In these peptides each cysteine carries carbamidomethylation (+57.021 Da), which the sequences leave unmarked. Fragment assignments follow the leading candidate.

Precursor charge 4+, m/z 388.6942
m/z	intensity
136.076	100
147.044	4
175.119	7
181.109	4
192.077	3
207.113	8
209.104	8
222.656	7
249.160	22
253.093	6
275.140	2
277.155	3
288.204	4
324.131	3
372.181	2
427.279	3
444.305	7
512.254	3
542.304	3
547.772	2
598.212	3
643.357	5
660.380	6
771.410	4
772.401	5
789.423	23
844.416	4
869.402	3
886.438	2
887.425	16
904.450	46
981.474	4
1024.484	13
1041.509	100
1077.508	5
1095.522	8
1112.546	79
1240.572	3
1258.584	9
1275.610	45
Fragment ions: y1+ +R = 175.119, y2+ +L = 288.204, y3+ +R = 444.305, y3++ = 222.656, y5+ +TD = 660.380, y6+ +E = 789.423, y7+ +D = 904.450, y8+ +H = 1041.509, y9+ +A = 1112.546, y10+ +Y = 1275.610, b2+ +YI = 277.155, y3-NH3+ = 427.279, y4-NH3+ = 542.304, y5-NH3+ = 643.357, y6-H2O+ = 771.410, y6-NH3+ = 772.401, y7-H2O+ = 886.438, y7-NH3+ = 887.425, y8-NH3+ = 1024.484, y8-H2O++ = 512.254, y9-NH3+ = 1095.522, y9-H2O++ = 547.772, y10-NH3+ = 1258.584, a2+ = 249.160, int. AH-CO = 181.109, int. AH = 209.104, int. HD = 253.093, int. AHD = 324.131, imm Y = 136.076
Proposed peptides:
1. YIYAHDETDRLR | 0.99
Molecular formula: C68H102N20O22 | Calculated monoisotopic mass: 1550.7478 Da | Explained intensity: 93% | Backbone bonds with an ion: 9 of 11 | Measured neutral mass: 1550.748 Da | Residues the ladder does not order: Y1-I2, T8-D9

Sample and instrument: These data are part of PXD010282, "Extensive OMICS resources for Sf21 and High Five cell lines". Species in the dataset: Spodoptera frugiperda and Trichoplusia ni. The sample: strain: High Five; material: cells; extract: tryptic peptides, high pH reversed-phase prefractionated; method: MaxQuant Andromeda peak list, HCD FTMS. Peptides were generated by digestion with trypsin. Fragment peaks have been charge-reduced to 1+ wherever their charge could be determined.